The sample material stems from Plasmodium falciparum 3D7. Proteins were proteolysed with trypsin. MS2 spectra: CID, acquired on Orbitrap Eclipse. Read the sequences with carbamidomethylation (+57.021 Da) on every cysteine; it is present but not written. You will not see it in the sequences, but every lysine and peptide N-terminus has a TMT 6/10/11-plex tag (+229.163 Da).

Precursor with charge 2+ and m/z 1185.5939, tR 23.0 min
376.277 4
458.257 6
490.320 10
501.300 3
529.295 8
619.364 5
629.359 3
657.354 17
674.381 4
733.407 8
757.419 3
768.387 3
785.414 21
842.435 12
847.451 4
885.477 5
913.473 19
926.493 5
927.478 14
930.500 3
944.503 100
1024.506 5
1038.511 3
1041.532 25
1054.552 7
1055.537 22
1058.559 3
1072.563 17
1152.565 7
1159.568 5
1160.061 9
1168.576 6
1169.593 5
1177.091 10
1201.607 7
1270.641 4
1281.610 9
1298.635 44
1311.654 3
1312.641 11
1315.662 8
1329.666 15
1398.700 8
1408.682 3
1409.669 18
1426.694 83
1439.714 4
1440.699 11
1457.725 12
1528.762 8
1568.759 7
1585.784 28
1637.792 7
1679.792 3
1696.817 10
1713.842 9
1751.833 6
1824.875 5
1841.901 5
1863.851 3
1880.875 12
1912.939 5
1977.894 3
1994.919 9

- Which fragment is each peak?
  376.277 = y1, 458.257 = b2, 490.320 = y2, 501.300 = a3, 529.295 = b3, 619.364 = y3, 629.359 = a4, 657.354 = b4, 733.407 = y4, 757.419 = a5, 768.387 = b5-17, 785.414 = b5, 842.435 = b6, 847.451 = y5, 885.477 = a7, 913.473 = b7, 926.493 = y6-18, 927.478 = y6-17, 944.503 = y6, 1024.506 = b8-17, 1041.532 = b8, 1054.552 = y7-18, 1055.537 = y7-17, 1072.563 = y7, 1152.565 = b9-17, 1169.593 = b9, 1177.091 = p-17^2+, 1201.607 = y8, 1270.641 = a10, 1281.610 = b10-17, 1298.635 = b10, 1311.654 = y9-18, 1312.641 = y9-17, 1329.666 = y9, 1398.700 = a11, 1408.682 = b11-18, 1409.669 = b11-17, 1426.694 = b11, 1439.714 = y10-18, 1440.699 = y10-17, 1457.725 = y10, 1528.762 = y11, 1568.759 = y12-17, 1585.784 = y12, 1637.792 = b13, 1696.817 = y13-17, 1713.842 = y13, 1751.833 = b14, 1824.875 = y14-17, 1841.901 = y14, 1863.851 = b15-17, 1880.875 = b15, 1912.939 = y15, 1977.894 = b16-17, 1994.919 = b16

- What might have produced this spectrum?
  NNAQQGAQQEQPNNENK, probability 99%

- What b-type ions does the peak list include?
  b2, b3, b4, b5, b6, b7, b8, b9, b10, b11, b13, b14, b15 and b16.

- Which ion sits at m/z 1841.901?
  Assignment for m/z 1841.901: y14, i.e. the last 14 residues (QQGAQQEQPNNENK), charge 1+.

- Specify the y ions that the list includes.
  y1, y2, y3, y4, y5, y6, y7, y8, y9, y10, y11, y12, y13, y14 and y15.

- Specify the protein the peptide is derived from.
  Heat shock protein 70 (PF3D7_1134000, Q8II24), residues 639 to 655.